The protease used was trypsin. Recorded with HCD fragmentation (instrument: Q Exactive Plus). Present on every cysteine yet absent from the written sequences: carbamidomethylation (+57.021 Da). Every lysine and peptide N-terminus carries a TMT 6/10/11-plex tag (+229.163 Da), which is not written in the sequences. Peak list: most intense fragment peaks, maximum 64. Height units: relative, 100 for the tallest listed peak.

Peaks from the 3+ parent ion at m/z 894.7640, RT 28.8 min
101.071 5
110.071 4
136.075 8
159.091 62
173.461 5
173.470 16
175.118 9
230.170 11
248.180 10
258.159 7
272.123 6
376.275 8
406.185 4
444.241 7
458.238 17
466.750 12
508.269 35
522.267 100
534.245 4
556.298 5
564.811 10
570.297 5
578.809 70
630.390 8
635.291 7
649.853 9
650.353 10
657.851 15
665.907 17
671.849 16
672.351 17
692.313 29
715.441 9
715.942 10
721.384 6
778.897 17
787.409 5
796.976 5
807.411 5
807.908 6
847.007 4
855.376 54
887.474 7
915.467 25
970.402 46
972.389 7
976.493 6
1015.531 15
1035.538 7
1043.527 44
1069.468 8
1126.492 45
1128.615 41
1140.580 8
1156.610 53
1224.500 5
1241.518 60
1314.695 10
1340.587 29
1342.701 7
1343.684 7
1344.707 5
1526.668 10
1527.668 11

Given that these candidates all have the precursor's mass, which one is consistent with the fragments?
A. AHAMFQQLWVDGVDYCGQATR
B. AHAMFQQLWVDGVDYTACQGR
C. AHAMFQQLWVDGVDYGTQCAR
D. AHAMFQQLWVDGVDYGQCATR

C fits best. The counts of b and y ions that match are 21 for A, 21 for B, 24 for C and 22 for D.

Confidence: 99%
Peaks accounted for: 101.071 (Q immonium) | 110.071 (H immonium) | 136.075 (Y immonium) | 159.091 (W immonium) | 175.118 (y1) | 230.170 (whole tag) | 272.123 (int VDG) | 406.185 (y3) | 458.238 (b6^2) | 522.267 (b7^2) | 534.245 (y4) | 570.297 (b8-17^2) | 578.809 (b8^2) | 635.291 (y5) | 671.849 (b9^2) | 672.351 (b9^2 iso1) | 692.313 (y6) | 721.384 (b10^2) | 778.897 (b11^2) | 787.409 (b5) | 807.411 (b12^2) | 807.908 (b12^2 iso1) | 855.376 (y7) | 887.474 (a6) | 915.467 (b6) | 970.402 (y8) | 1015.531 (a7) | 1043.527 (b7) | 1069.468 (y9) | 1126.492 (y10) | 1128.615 (a8) | 1156.610 (b8) | 1224.500 (y11-17) | 1241.518 (y11) | 1314.695 (a9) | 1340.587 (y12) | 1342.701 (b9) | 1526.668 (y13) | 1527.668 (y13 iso1)